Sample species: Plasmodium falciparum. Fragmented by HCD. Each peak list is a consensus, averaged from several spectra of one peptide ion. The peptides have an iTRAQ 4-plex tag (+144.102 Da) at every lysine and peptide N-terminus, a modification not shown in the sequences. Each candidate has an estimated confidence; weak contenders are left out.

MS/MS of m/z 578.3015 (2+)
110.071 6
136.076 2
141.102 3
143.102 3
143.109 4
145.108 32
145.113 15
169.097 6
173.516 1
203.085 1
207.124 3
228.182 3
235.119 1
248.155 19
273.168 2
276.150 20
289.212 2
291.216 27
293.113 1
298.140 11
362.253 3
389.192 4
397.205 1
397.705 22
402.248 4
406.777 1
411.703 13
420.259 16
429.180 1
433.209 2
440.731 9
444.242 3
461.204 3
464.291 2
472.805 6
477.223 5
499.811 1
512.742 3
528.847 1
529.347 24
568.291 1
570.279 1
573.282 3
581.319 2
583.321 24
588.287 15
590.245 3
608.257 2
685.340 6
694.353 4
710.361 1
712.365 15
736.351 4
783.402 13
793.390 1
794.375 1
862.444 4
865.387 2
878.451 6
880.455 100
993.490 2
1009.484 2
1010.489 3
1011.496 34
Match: MPAEYEK
Estimated confidence: near certain
Modified residues: only the fixed ones
Formula: C46[13C]6H82N10[15N]2O15S
Bonds covered: 6 of 6
Annotated peaks:
110.071 6 n/a
136.076 2 Y immonium
141.102 3 internal PA-CO
143.102 3 n/a
143.109 4 n/a
145.108 32 whole tag
145.113 15 n/a
169.097 6 internal PA
173.516 1 n/a
203.085 1 n/a
207.124 3 n/a
228.182 3 n/a
235.119 1 n/a
248.155 19 a1
273.168 2 n/a
276.150 20 b1
289.212 2 n/a
291.216 27 y1
293.113 1 internal EY
298.140 11 internal PAE
362.253 3 n/a
389.192 4 n/a
397.205 1 n/a
397.705 22 n/a
402.248 4 y2-H2O
406.777 1 n/a
411.703 13 n/a
420.259 16 y2
429.180 1 n/a
433.209 2 n/a
440.731 9 y6++
444.242 3 b3
461.204 3 internal PAEY
464.291 2 n/a
472.805 6 n/a
477.223 5 n/a
499.811 1 n/a
512.742 3 n/a
528.847 1 n/a
529.347 24 n/a
568.291 1 n/a
570.279 1 n/a
573.282 3 b4
581.319 2 n/a
583.321 24 y3
588.287 15 n/a
590.245 3 internal PAEYE
608.257 2 n/a
685.340 6 n/a
694.353 4 y4-H2O
710.361 1 n/a
712.365 15 y4
736.351 4 b5
783.402 13 y5
793.390 1 n/a
794.375 1 n/a
862.444 4 y6-H2O
865.387 2 b6
878.451 6 n/a
880.455 100 y6
993.490 2 n/a
1009.484 2 n/a
1010.489 3 n/a
1011.496 34 n/a